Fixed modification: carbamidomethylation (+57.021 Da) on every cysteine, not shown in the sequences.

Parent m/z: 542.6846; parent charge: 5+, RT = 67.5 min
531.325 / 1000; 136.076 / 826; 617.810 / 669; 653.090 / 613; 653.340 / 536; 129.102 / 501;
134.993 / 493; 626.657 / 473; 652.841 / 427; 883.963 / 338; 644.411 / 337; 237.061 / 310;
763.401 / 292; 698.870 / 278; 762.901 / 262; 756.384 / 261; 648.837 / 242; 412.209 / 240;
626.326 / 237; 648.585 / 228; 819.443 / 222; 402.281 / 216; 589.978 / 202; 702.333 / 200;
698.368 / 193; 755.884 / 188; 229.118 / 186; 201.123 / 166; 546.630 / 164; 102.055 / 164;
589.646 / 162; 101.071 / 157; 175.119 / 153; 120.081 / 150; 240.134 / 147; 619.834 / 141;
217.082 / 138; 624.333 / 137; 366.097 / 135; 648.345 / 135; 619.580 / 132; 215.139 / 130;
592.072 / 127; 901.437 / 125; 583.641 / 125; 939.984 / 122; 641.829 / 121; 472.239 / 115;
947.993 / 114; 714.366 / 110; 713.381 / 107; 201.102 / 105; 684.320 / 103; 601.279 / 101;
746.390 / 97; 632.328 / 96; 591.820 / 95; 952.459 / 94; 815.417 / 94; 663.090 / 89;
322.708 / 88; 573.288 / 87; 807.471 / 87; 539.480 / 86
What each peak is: y4 (531.325), Imm-Y (136.076), y14^2+ (883.963), y5 (644.411), y12^2+ M+1 (763.401), y12^2+ (762.901), y13^2+ (819.443), y3 (402.281), y14^3+ M+1 (589.978), b6 (702.333), y13^3+ (546.630), Imm-E (102.055), y14^3+ (589.646), Imm-Q (101.071), y1 (175.119), Imm-F (120.081), b2 (217.082), b8^2+ (472.239), y15^2+ (947.993), b6-18 (684.320), y15^3+ (632.328), b7 (815.417), y5^2+ (322.708), b5 (573.288), y6 (807.471)
Potential peptides:
#1 TN[Deamidated]EKVELQELNDRFANYIEKVR, probability 99%
Molecular formula: C118H189N33O40
Precursor mass error: +3.6 ppm
Bond coverage: 12 of 21

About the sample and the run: Sample organism: Homo sapiens. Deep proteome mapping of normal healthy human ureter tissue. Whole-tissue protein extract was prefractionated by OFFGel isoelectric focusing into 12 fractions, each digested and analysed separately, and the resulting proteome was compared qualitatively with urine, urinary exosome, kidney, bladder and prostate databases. Experimental condition: run type: fraction series; material: ureter tissue; clinical group: healthy; extract: whole tissue protein extract, OFFGel isoelectric focusing prefractionation, tryptic digest; method: Q Exactive, 120 min reversed-phase gradient, DDA; fraction: OFFGel fraction 3. Protease: trypsin. Precursors were fragmented using HCD.